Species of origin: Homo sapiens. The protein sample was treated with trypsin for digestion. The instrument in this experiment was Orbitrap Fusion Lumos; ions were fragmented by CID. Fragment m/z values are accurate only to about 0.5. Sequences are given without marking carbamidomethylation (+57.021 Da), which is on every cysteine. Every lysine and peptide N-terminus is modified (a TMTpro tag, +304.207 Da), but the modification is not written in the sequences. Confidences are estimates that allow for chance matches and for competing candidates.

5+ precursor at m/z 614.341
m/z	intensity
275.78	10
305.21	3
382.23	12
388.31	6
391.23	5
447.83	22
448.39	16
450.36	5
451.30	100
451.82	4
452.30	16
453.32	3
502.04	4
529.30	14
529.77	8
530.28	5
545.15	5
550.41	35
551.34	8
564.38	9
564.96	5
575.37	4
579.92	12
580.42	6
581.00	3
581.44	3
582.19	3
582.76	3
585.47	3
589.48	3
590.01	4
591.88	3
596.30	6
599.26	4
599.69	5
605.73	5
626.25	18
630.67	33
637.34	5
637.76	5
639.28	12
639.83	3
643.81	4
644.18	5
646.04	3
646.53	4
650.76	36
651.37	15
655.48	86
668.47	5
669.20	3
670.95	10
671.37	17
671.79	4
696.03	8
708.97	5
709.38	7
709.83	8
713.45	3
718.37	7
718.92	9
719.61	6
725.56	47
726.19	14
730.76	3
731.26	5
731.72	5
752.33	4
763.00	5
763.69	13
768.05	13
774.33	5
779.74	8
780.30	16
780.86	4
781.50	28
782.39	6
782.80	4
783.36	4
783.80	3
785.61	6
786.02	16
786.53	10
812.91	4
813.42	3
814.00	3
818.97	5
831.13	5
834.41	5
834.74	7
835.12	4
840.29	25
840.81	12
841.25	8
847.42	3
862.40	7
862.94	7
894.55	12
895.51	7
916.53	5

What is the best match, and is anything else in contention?
YISLIYTNYEAGKDDYVK
P(correct): 0.99

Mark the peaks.
y1 451.30; y13^3+ 725.56; y2 550.41; b4 781.50; y12^3+ 671.37; b5 894.55; y2^2+ 275.78; y2 isotope 551.34; b5 isotope 895.51; b4 isotope 782.39; b3 668.47; y3 713.45

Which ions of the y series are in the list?
y1, y2, y3, y12 and y13.